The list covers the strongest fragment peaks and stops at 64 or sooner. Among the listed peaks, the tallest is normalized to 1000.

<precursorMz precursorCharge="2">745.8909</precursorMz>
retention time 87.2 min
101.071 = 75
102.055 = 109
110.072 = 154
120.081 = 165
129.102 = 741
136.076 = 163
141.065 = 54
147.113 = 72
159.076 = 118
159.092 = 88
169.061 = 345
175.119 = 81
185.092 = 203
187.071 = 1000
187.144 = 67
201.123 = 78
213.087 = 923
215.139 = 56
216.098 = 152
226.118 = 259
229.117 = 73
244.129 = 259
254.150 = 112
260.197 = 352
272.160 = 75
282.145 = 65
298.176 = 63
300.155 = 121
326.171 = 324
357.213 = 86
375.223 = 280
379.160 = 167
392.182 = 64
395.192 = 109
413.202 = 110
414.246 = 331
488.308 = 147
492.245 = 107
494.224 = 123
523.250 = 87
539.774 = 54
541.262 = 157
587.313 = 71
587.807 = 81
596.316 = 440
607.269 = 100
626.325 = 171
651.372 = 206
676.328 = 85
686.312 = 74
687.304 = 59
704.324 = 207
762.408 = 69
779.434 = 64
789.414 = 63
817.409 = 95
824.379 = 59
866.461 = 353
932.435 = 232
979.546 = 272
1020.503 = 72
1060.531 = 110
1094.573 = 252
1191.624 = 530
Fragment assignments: b2 at 187.071; PD internal at 213.087; y10 at 1191.624; y10²⁺ at 596.316; y7 at 866.461; y2 at 260.197; b2-H2O at 169.061; LPD internal at 326.171; y3 at 375.223; y8 at 979.546; DK internal at 244.129; y9 at 1094.573; PDLSQY internal at 704.324; y5 at 651.372; PD-CO internal at 185.092; SQY internal at 379.160; imm. Y at 136.076; PDLSQ internal at 541.262; SQ internal at 216.098; y4 at 488.308; b5-H2O at 494.224; b3 at 300.155; a2 at 159.076; PDLS internal at 413.202; a1 at 102.055; LSQY internal at 492.245; y3-H2O at 357.213; y10-NH3²⁺ at 587.807; LS internal at 201.123; a3 at 272.160; imm. Q at 101.071; DL internal at 229.117; y10-H2O²⁺ at 587.313; y6-NH3 at 762.408; b3-H2O at 282.145; YLD internal at 392.182; y6 at 779.434
Likeliest peptide: EGLPDLSQYLDKL
Chance of being right: 99%
Matched intensity: 69%
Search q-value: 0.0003
Protein match: Eukaryotic translation elongation factor 2 (eEF2, P13060)
Residues: 832-844
Measured neutral mass: 1489.767 Da

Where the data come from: The material is from Drosophila melanogaster. For digestion, trypsin was used. The measurements used Q Exactive as the mass spectrometer and HCD for fragmentation.